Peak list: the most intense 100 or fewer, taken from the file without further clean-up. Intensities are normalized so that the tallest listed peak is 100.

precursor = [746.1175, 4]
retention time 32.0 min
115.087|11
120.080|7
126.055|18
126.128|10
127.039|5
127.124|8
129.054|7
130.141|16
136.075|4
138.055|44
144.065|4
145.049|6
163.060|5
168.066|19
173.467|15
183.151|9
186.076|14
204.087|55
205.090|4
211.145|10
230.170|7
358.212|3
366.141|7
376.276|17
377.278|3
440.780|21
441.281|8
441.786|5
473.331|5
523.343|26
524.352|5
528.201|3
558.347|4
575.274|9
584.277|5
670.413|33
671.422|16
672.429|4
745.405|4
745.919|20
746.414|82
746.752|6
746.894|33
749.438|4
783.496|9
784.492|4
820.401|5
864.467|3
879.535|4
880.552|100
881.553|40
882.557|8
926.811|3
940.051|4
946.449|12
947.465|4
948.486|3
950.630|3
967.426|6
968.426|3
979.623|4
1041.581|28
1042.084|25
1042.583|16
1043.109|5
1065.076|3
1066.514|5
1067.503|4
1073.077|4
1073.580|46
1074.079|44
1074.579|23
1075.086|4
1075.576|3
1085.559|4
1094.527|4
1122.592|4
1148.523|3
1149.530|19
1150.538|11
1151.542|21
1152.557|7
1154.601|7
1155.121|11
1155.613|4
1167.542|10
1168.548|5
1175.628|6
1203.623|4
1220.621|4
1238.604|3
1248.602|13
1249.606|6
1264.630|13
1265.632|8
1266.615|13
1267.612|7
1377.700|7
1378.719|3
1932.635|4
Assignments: 376.28 y1, 523.34 y2, 670.41 y3, 783.50 y4, 880.55 y5, 440.78 y5++, 979.62 y6, 946.45 b7-H2O, 138.06 oxonium HexNAc fragment, 144.07 oxonium HexNAc fragment, 168.07 oxonium HexNAc-2H2O, 186.08 oxonium HexNAc-H2O, 204.09 oxonium HexNAc, 366.14 oxonium HexHexNAc, 1073.58 Y1++, 183.15 int(PL-CO), 211.15 int(PL), 358.21 int(PLF), 120.08 imm. F, 230.17 cleaved tag, 126.13 tag reporter, 127.12 tag reporter, 130.14 tag reporter, 205.09 oxonium HexNAc 13C, 377.28 y1 13C, 441.28 y5++ 13C, 441.79 y5++ 13C2, 671.42 y3 13C, 672.43 y3 13C2, 881.55 y5 13C, 882.56 y5 13C2, 1074.08 Y1++ 13C, 1074.58 Y1++ 13C2, 1075.09 Y1++ 13C3
Rank 1: (tmt)-ANDSM(ox)VTVPLFFK(tmt) with an N-glycan of about 1038 Da, composition not settled, 0.90
Observed mass: 2980.441 Da

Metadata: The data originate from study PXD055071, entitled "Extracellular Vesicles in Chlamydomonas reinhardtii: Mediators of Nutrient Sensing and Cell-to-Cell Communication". Species sampled: Chlamydomonas reinhardtii. Sample conditions: material: extracellular vesicles from culture medium. The peptides result from digestion with trypsin. How were the spectra acquired? On Orbitrap Fusion, using HCD.